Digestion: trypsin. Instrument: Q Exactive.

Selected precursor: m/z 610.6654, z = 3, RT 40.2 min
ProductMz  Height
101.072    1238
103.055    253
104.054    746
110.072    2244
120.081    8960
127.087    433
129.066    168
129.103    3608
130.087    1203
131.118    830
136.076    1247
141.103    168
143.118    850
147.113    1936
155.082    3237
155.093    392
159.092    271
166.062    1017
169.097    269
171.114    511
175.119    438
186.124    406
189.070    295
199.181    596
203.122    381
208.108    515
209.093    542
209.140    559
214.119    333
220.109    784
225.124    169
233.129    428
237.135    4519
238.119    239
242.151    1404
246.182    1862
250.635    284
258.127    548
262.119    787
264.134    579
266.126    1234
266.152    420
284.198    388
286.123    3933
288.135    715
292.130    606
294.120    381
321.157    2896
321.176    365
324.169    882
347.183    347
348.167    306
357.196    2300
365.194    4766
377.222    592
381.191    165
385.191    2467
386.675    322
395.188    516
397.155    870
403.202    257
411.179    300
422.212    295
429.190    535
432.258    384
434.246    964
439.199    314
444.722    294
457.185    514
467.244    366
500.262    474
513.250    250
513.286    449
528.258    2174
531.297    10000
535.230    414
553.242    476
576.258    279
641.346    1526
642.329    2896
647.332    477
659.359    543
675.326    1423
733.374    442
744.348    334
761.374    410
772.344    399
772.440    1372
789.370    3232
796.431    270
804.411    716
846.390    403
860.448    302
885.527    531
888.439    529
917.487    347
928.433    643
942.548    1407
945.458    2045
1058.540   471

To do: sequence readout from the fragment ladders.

Neutral precursor mass: 1828.974 Da, from m/z 610.6654 at charge 3+.

y series, C-terminal residue first, counted from water plus a proton (19.018):
y1 147.113: +128.095 = K
y2 246.182: +99.069 = V
y3 377.222: +131.040 = M
y4 434.246: +57.024 = G
y5 531.297: +97.051 = P
y6 659.359: +128.062 = Q
y7 772.440: +113.081 = L/I
y8 885.527: +113.087 = L/I
y9 942.548: +57.021 = G
Interval from the last y ion to the full peptide (MH+): 887.43 = residues left unassigned

Reading the b ions from the N-terminus, with a proton (1.007) as the start:
b2 237.135: +236.128 = possibly H + V (order not shown)
b3 365.194: +128.059 = Q
b4 528.258: +163.064 = Y
b5 675.326: +147.068 = F
b6 789.370: +114.044 = N
b7 888.439: +99.069 = V
b8 945.458: +57.019 = G
b9 1058.540: +113.082 = L/I

So far the sequence reads {236.128}QYFNVGLLQPGMVK, with masses in place of the unread parts. I and L are not distinguished.

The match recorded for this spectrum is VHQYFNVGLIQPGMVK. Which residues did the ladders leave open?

- VH: calculated 236.127, observed 236.128
Whole peptide: calculated 1828.966 Da, measured 1828.974.

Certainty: 0.99
Peak assignments: 101.072: imm Q, 104.054: imm M, 110.072: imm H, 120.081: imm F, 127.087: PG-CO internal, 129.103: y1-H2O, 130.087: y1-NH3, 136.076: imm Y, 143.118: GL-CO internal, 147.113: y1, 155.082: PG internal, 171.114: GL internal, 186.124: NV-CO internal, 189.070: GM internal, 209.140: a2, 214.119: NV internal, 237.135: b2, 242.151: IQ internal, 246.182: y2, 262.119: FN internal, 264.134: QY-CO internal, 266.126: HQ internal, 266.152: y5(2+), 284.198: GLI internal, 286.123: PGM internal, 292.130: QY internal, 347.183: b3-H2O, 348.167: b3-NH3, 365.194: b3, 377.222: y3, 385.191: PGMV internal, 386.675: b6-NH3(2+), 395.188: b6(2+), 429.190: HQY internal, 434.246: y4, 439.199: QYF internal, 444.722: b7(2+), 500.262: a4, 528.258: b4, 531.297: y5, 553.242: QYFN internal, 576.258: HQYF internal, 641.346: b11-H2O(2+), 642.329: y6-NH3, 647.332: a5, 659.359: y6, 675.326: b5, 761.374: a6, 772.344: b6-NH3, 772.440: y7, 789.370: b6, 860.448: a7, 885.527: y8, 888.439: b7, 928.433: b8-NH3, 942.548: y9, 945.458: b8, 1058.540: b9